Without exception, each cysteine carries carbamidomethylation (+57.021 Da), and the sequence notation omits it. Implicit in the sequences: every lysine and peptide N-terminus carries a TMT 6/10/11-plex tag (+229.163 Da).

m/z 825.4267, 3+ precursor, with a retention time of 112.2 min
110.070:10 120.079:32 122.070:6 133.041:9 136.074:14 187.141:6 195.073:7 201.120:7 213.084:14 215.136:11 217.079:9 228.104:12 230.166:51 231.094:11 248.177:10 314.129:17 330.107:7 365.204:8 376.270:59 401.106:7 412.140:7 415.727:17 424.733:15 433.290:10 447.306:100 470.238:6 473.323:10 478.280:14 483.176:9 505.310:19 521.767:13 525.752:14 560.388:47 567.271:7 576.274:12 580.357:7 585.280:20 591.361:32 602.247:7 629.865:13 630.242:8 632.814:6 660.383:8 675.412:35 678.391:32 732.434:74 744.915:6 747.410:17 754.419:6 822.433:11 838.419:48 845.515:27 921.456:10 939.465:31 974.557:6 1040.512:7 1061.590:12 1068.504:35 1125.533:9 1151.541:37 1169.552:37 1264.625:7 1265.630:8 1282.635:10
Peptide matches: {"FTLSCTETLMSELGN(deam)IAK": "99%"}
Modifications: deamidation on N15; Error: -10.8 ppm; Cleavages seen: 16 of 17; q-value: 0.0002; Protein: Guanine deaminase (Gda, Q9R111); Position in protein: 214-231; Organism: Mus musculus; Observed mass: 2473.258 Da
What each peak is:
mz,ion
376.270,y1
447.306,y2
560.388,y3
675.412,y4
732.434,y5
845.515,y6
974.557,y7
1061.590,y8
478.280,b2
591.361,b3
678.391,b4
838.419,b5
939.465,b6
1068.504,b7
1169.552,b8
1282.635,b9
1040.512,y17-H2O++
660.383,b4-H2O
921.456,b6-H2O
1151.541,b8-H2O
1264.625,b9-H2O
187.141,internal TL-CO
201.120,internal LS
213.084,internal TE-H2O
215.136,internal TL
217.079,internal SE
231.094,internal TE
120.079,F immonium
133.041,C(cam) immonium
230.166,cleaved tag
1265.630,b9-H2O M+1

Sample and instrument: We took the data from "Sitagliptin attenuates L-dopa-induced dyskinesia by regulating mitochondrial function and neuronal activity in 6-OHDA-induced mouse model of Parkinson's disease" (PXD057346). Sample source (organism): Mus musculus. Sample details: run type: fraction series; material: striatum; mixed conditions: vehicle + L-dopa and sitagliptin + L-dopa; fraction: fraction 07. Proteolysis: trypsin. Instrument = Orbitrap Exploris 240; fragmentation = HCD.